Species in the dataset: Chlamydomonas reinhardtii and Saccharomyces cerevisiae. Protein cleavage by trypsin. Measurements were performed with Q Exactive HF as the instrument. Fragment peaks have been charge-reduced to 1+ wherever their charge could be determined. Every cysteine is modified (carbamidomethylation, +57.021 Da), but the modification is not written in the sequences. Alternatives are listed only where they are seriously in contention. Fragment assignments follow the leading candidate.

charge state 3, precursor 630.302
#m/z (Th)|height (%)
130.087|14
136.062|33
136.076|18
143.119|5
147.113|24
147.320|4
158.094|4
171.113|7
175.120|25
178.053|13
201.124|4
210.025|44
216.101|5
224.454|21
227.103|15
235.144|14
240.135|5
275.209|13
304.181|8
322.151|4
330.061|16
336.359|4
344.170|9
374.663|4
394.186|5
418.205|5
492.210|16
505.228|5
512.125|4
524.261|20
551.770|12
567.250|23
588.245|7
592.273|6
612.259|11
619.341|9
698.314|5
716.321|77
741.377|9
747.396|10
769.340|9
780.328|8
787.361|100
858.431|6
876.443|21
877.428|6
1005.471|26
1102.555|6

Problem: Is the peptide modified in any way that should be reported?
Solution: None.

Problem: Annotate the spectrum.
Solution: 147.113 = y1 +K, 275.209 = y2 +K, 619.341 = y5 +NTE, 747.396 = y6 +Q, 876.443 = y7 +E, 1005.471 = y8 +E, 1102.555 = y9 +P, 551.770 = y9++, 716.321 = b6, 787.361 = b7 +A, 394.186 = b7++, 130.087 = y1-NH3, 858.431 = y7-H2O, 698.314 = b6-H2O, 769.340 = b7-H2O, 227.103 = int PE

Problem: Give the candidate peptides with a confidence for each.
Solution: ELRSDDAPEEQNTEKK
Reliability: secure, 99%

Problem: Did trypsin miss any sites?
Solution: Yes: after R3 and K15 (2 in all).

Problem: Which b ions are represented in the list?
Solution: b6 and b7.

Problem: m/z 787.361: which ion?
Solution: m/z 787.361, ion b7, the first 7 residues (ELRSDDA), charge 1+.

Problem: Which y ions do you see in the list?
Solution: y1, y2, y5, y6, y7, y8 and y9.